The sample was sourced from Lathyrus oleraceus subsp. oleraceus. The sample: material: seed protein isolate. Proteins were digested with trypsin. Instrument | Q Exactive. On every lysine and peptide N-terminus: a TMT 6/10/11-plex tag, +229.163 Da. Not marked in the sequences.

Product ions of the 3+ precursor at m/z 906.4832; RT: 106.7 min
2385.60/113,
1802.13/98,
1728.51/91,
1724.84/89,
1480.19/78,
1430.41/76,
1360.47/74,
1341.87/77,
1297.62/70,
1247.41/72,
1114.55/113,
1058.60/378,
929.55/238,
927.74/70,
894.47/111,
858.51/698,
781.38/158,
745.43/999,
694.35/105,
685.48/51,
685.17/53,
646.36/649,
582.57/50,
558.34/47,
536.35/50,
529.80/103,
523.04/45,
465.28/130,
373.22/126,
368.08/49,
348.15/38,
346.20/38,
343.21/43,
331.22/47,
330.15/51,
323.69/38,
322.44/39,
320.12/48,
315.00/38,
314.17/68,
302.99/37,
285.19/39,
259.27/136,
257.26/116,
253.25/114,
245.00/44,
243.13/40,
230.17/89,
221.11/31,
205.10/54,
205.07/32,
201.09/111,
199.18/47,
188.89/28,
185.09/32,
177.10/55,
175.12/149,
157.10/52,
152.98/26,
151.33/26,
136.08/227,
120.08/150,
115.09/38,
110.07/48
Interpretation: TTVDVIAELLGFDGYISPYSTAR, very strong, 99%
Mods: only the fixed ones
Calculated monoisotopic mass: 2716.4163 Da
Error: +4.2 ppm
Intensity explained: 64%
Backbone bonds with an ion: 11 of 22
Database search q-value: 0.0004
Species: Pisum sativum
Order not shown by the fragments: T2-D4, L9-D13, G14-Y15, P18-A22
Identified fragments:
- 120.08: imm F
- 136.08: imm Y
- 157.10: int. SP-28
- 175.12: y1
- 177.10: int. GF-28
- 185.09: int. SP
- 201.09: int. AE
- 205.10: int. GF
- 230.17: intact tag
- 243.13: int. EL
- 314.17: int. VDV
- 320.12: int. GFD
- 330.15: int. SPY-18
- 331.22: b1
- 348.15: int. SPY
- 646.36: b4
- 694.35: y6
- 745.43: b5
- 781.38: y7
- 858.51: b6
- 894.47: y8
- 929.55: b7
- 1058.60: b8
- 1114.55: y10